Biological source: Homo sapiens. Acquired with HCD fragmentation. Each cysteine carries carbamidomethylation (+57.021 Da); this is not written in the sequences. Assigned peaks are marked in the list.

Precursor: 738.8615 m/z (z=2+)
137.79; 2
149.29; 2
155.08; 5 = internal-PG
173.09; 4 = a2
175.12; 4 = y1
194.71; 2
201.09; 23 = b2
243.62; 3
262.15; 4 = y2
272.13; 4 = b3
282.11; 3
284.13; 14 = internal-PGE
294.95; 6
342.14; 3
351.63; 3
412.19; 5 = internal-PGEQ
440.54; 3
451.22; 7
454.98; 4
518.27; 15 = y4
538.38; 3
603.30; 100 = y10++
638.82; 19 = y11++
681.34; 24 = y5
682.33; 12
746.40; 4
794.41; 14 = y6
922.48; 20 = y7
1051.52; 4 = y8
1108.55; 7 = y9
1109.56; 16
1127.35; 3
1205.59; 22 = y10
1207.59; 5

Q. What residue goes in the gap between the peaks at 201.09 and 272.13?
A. The interval measures 71.04 and matches alanine (A), residue mass 71.04.

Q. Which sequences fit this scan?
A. AEAPGEQLYQQSR (confidence 99%)

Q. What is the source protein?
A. UPF0449 protein C19orf25 (C19orf25, Q9UFG5), residues 55 to 67.